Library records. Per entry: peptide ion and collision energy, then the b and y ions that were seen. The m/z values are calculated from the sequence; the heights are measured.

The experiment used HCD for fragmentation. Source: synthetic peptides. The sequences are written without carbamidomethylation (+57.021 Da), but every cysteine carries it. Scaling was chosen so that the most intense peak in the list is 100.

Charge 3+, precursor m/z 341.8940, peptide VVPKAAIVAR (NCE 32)
(175.12, 15.0) y1
(199.14, 9.0) b2
(246.16, 9.0) y2
(340.23, 1.0) b7++
(345.22, 16.0) y3
(364.74, 11.0) y7++
(413.27, 10.0) y8++
(458.31, 11.0) y4
(529.35, 28.0) y5
(566.37, 1.0) b6
(600.38, 100.0) y6
(728.48, 26.0) y7
(825.53, 1.0) y8

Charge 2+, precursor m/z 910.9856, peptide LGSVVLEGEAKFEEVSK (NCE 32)
(147.11, 41.0) y1
(171.11, 20.0) b2
(234.14, 41.0) y2
(258.14, 52.0) b3
(333.21, 15.0) y3
(357.21, 37.0) b4
(456.28, 29.0) b5
(462.26, 14.0) y4
(591.30, 17.0) y5
(683.35, 27.0) y12++
(732.88, 26.0) y13++
(738.37, 30.0) y6
(825.93, 21.0) y15++
(854.44, 18.0) y16++
(866.46, 44.0) y7
(937.50, 31.0) y8
(1066.54, 15.0) y9
(1123.56, 97.0) y10
(1252.61, 83.0) y11
(1365.69, 100.0) y12
(1464.76, 39.0) y13
(1488.76, 8.0) b14
(1587.83, 13.0) b15

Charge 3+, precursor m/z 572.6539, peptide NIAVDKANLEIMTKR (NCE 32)
(175.12, 16.0) y1
(228.13, 33.0) b2
(268.15, 2.0) y4++
(299.17, 14.0) b3
(303.21, 3.0) y2
(324.70, 6.0) y5++
(389.22, 1.0) y6++
(404.26, 10.0) y3
(445.76, 1.0) y7++
(535.30, 21.0) y4
(538.30, 8.0) y9++
(602.35, 18.0) y10++
(641.36, 2.0) b6
(648.39, 21.0) y5
(659.86, 24.0) y11++
(709.40, 24.0) y12++
(712.40, 5.0) b7
(744.91, 100.0) y13++
(777.43, 17.0) y6
(801.46, 2.0) y14++
(826.44, 2.0) b8
(890.51, 6.0) y7
(1004.56, 13.0) y8
(1068.57, 1.0) b10
(1075.59, 14.0) y9
(1203.69, 1.0) y10
(1318.71, 2.0) y11

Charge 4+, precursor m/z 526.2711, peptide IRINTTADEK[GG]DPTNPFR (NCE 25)
(175.12, 8.0) y1
(210.12, 19.0) y3++
(249.16, 2.0) b4++
(267.15, 5.0) y4++
(270.19, 5.0) b2
(299.69, 8.0) b5++
(322.19, 6.0) y2
(350.21, 14.0) b6++
(366.20, 19.0) y6++
(383.28, 3.0) b3
(385.73, 3.0) b7++
(419.24, 100.0) y3
(423.71, 2.0) y7++
(443.24, 7.0) b8++
(444.88, 2.0) y10+++
(468.56, 2.0) y11+++
(490.25, 2.0) b12+++
(497.32, 24.0) b4
(502.24, 2.0) y12+++
(507.76, 4.0) b9++
(533.28, 66.0) y4
(544.78, 33.0) y8++
(598.37, 43.0) b5
(609.30, 24.0) y9++
(628.83, 4.0) b10++
(634.33, 9.0) y5
(643.32, 2.0) b16+++
(666.81, 62.0) y10++
(686.35, 29.0) b11++
(699.41, 29.0) b6
(702.33, 81.0) y11++
(731.38, 65.0) y6
(734.87, 2.0) b12++
(752.85, 10.0) y12++
(770.45, 15.0) b7
(785.40, 11.0) b13++
(842.42, 5.0) b14++
(846.41, 28.0) y7
(885.48, 6.0) b8
(1014.52, 3.0) b9
(1088.55, 4.0) y8

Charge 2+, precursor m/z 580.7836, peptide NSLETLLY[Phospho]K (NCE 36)
(147.11, 14.0) y1
(202.08, 35.0) b2
(315.17, 22.0) b3
(390.14, 100.0) y2
(444.21, 2.0) b4
(503.23, 93.0) y3
(616.31, 28.0) y4
(717.36, 47.0) y5
(846.40, 21.0) y6
(959.48, 14.0) y7
(1046.52, 3.0) y8

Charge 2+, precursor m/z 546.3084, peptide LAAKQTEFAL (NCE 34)
(132.10, 98.0) y1
(185.13, 59.0) b2
(203.14, 88.0) y2
(256.17, 7.0) b3
(350.21, 6.0) y3
(371.71, 22.0) b7++
(445.24, 7.0) b8++
(512.32, 19.0) b5
(613.37, 14.0) b6
(742.41, 100.0) b7
(836.45, 9.0) y7
(889.48, 44.0) b8
(907.49, 16.0) y8
(960.51, 16.0) b9
(978.53, 10.0) y9

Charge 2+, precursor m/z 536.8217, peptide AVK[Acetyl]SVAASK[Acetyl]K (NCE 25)
(147.11, 7.0) y1
(171.11, 21.0) b2
(317.22, 5.0) y2
(341.22, 59.0) b3
(404.25, 14.0) y3
(428.25, 12.0) b4
(451.77, 100.0) y8++
(475.29, 20.0) y4
(501.30, 12.0) y9++
(527.32, 10.0) b5
(546.32, 47.0) y5
(598.36, 5.0) b6
(645.39, 25.0) y6
(669.39, 2.0) b7
(732.43, 100.0) y7
(902.53, 50.0) y8

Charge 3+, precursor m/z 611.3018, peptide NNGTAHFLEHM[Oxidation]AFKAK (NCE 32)
(147.11, 56.0) y1
(218.15, 52.0) y2
(229.09, 75.0) b2
(286.11, 18.0) b3
(346.24, 21.0) y3
(424.73, 33.0) y7++
(489.25, 8.0) y8++
(493.31, 22.0) y4
(545.79, 11.0) y9++
(561.26, 26.0) b10++
(564.35, 41.0) y5
(595.26, 9.0) b6
(619.32, 30.0) y10++
(634.78, 11.0) b11++
(687.85, 58.0) y11++
(711.39, 29.0) y6
(723.37, 32.0) y12++
(773.90, 38.0) y13++
(802.41, 100.0) y14++
(848.44, 20.0) y7
(855.41, 16.0) b8
(859.43, 25.0) y15++
(977.49, 12.0) y8
(984.45, 19.0) b9
(1090.57, 17.0) y9
(1237.64, 14.0) y10

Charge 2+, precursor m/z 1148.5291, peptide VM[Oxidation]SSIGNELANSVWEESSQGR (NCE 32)
(175.12, 8.0) y1
(232.14, 20.0) y2
(247.11, 38.0) b2
(334.14, 21.0) b3
(360.20, 13.0) y3
(421.18, 18.0) b4
(447.23, 20.0) y4
(534.26, 58.0) b5
(591.28, 2.0) b6
(663.31, 43.0) y6
(705.32, 3.0) b7
(792.35, 51.0) y7
(834.37, 10.0) b8
(938.45, 1.0) y17++
(947.45, 4.0) b9
(978.43, 100.0) y8
(1018.49, 2.0) b10
(1077.50, 27.0) y9
(1098.99, 2.0) y20++
(1132.53, 2.0) b11
(1164.53, 38.0) y10
(1219.56, 1.0) b12
(1278.57, 52.0) y11
(1349.61, 63.0) y12
(1462.69, 32.0) y13
(1591.73, 15.0) y14
(1705.78, 11.0) y15
(1762.80, 41.0) y16
(1875.88, 5.0) y17
(1962.92, 3.0) y18

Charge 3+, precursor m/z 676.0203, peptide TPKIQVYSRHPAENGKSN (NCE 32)
(133.06, 42.9) y1
(199.11, 32.7) b2
(220.09, 66.3) y2
(327.20, 73.5) b3
(348.19, 16.3) y3
(405.21, 11.2) y4
(408.70, 25.5) y8++
(440.29, 54.1) b4
(519.25, 14.3) y5
(537.31, 21.4) b9++
(568.35, 9.2) b5
(598.79, 9.2) y11++
(605.84, 42.9) b10++
(648.29, 9.2) y6
(654.36, 12.2) b11++
(680.32, 30.6) y12++
(729.86, 45.9) y13++
(754.40, 26.5) b13++
(793.89, 100.0) y14++
(811.43, 18.4) b14++
(816.38, 29.6) y8
(839.94, 35.7) b15++
(850.43, 89.8) y15++
(903.98, 60.2) b16++
(914.48, 57.1) y16++
(953.44, 11.2) y9
(963.00, 14.3) y17++
(1210.67, 13.3) b10

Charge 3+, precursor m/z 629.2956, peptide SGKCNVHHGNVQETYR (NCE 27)
(145.06, 2.5) b2
(175.12, 7.6) y1
(273.16, 7.6) b3
(338.18, 1.3) y2
(392.18, 3.8) b7++
(433.19, 10.1) b4
(439.23, 8.9) y3
(460.71, 26.6) b8++
(489.22, 11.4) b9++
(546.24, 16.5) b10++
(547.23, 3.8) b5
(552.27, 83.5) y9++
(568.27, 11.4) y4
(595.78, 15.2) b11++
(620.79, 27.9) y10++
(646.30, 11.4) b6
(659.81, 10.1) b12++
(670.33, 11.4) y11++
(696.33, 22.8) y5
(724.33, 5.1) b13++
(727.35, 24.0) y12++
(774.85, 2.5) b14++
(783.36, 40.5) b7
(795.40, 11.4) y6
(807.37, 100.0) y13++
(856.38, 2.5) b15++
(871.41, 7.6) y14++
(909.44, 15.2) y7
(920.42, 1.3) b8
(966.46, 50.6) y8
(1103.52, 12.7) y9
(1240.58, 1.3) y10

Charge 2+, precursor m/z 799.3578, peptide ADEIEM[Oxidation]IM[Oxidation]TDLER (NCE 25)
(175.12, 14.0) y1
(187.07, 25.0) b2
(304.16, 16.0) y2
(316.11, 93.0) b3
(417.25, 15.0) y3
(429.20, 26.0) b4
(447.22, 2.0) y7++
(520.74, 10.0) y8++
(532.27, 17.0) y4
(558.24, 17.0) b5
(585.26, 13.0) y9++
(633.32, 38.0) y5
(641.80, 28.0) y10++
(705.28, 22.0) b6
(706.33, 11.0) y11++
(763.84, 3.0) y12++
(780.36, 73.0) y6
(818.36, 16.0) b7
(893.44, 46.0) y7
(965.40, 7.0) b8
(1040.48, 54.0) y8
(1066.44, 3.0) b9
(1169.52, 100.0) y9
(1181.47, 5.0) b10
(1282.60, 14.0) y10
(1294.55, 2.0) b11
(1411.64, 2.0) y11
(1423.60, 3.0) b12

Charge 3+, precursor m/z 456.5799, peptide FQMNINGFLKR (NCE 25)
(175.12, 4.0) y1
(276.13, 24.0) b2
(303.21, 2.0) y2
(310.70, 2.0) y5++
(367.72, 5.0) y6++
(407.17, 1.0) b3
(416.30, 4.0) y3
(424.26, 7.0) y7++
(481.28, 16.0) y8++
(521.22, 2.0) b4
(546.80, 100.0) y9++
(563.37, 2.0) y4
(610.83, 14.0) y10++
(620.39, 9.0) y5
(634.30, 1.0) b5
(734.43, 13.0) y6
(847.51, 4.0) y7
(961.56, 2.0) y8